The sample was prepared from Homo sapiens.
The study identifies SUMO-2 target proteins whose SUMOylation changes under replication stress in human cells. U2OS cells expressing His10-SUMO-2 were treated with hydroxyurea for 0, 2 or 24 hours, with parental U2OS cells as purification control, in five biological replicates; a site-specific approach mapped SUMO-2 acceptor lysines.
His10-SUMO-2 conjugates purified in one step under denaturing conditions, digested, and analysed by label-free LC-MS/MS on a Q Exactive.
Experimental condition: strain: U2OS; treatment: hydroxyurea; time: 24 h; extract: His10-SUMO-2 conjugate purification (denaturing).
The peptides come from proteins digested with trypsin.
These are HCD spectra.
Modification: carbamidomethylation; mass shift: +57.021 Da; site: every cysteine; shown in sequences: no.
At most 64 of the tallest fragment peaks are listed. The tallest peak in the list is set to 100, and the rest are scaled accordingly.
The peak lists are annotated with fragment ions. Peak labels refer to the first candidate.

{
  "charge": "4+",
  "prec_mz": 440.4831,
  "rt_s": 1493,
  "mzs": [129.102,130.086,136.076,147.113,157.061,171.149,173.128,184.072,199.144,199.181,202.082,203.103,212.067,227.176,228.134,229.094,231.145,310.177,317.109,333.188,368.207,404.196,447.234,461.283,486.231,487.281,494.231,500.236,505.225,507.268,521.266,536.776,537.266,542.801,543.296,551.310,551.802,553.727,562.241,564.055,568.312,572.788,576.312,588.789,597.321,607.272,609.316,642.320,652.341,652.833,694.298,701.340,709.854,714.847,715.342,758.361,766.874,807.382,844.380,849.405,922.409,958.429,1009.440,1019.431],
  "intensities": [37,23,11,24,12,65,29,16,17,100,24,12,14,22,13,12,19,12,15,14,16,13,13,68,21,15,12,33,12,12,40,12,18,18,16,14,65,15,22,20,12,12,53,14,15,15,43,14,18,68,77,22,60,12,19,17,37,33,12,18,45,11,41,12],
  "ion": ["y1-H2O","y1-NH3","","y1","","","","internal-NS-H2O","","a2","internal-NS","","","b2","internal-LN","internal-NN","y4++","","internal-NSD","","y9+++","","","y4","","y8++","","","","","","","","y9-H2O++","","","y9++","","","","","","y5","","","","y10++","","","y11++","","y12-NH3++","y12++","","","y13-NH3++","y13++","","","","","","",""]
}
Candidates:
* LLNNSDERLQN(+0.98)SRAK	confident, 99%
Chemical formula: C71H123N25O27
Calculated mass: 1757.9020 Da
Share of listed intensity explained: 49%
Precursor neutral mass: 1757.903 Da